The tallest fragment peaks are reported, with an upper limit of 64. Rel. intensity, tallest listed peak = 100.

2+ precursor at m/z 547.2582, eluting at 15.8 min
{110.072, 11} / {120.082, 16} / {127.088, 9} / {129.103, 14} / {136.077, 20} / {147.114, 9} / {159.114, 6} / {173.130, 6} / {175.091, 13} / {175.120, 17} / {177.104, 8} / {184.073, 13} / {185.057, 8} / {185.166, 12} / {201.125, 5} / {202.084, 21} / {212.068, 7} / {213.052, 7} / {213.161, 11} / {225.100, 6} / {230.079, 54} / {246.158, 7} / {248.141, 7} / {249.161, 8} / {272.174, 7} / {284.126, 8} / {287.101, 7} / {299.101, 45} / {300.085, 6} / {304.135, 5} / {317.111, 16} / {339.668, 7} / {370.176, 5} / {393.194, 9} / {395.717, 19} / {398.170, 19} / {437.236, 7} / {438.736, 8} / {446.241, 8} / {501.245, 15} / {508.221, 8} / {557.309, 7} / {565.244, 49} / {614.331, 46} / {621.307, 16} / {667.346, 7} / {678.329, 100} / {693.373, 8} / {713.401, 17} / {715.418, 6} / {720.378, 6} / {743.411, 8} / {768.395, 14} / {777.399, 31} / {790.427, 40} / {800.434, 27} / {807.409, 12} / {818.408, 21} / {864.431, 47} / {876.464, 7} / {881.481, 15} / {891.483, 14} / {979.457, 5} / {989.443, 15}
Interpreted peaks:
| m/z | ion |
|---|---|
| 175.120 | y_1 |
| 246.158 | y_2 |
| 393.194 | y_3 |
| 565.244 | y_4 |
| 678.329 | y_5 |
| 339.668 | y_5^2+ |
| 777.399 | y_6 |
| 864.431 | y_7 |
| 979.457 | y_8 |
| 230.079 | b_2 |
| 317.111 | b_3 |
| 501.245 | y_4-CH4SO |
| 614.331 | y_5-CH4SO |
| 713.401 | y_6-CH4SO |
| 800.434 | y_7-CH4SO |
| 212.068 | b_2-H2O |
| 213.052 | b_2-NH3 |
| 299.101 | b_3-H2O |
| 300.085 | b_3-NH3 |
| 398.170 | b_4-H2O |
| 202.084 | a_2 |
| 185.166 | internal VL-CO |
| 213.161 | internal VL |
Plausible peptides:
* NDSVLD[Carbamidomethyl]M[Oxidation]AR (75%)
Observed mass: 1092.502 Da

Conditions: The sample is from Sus scrofa domesticus. Sample conditions: strain: IPEC-J2; material: cells; genotype: overexpression of Flag-BIRC6-236aa; treatment: TGEV infection; dose: 1 MOI; time: 12 h after infection. Proteolysis: trypsin. Instrument: Orbitrap Fusion Lumos; fragmentation: HCD.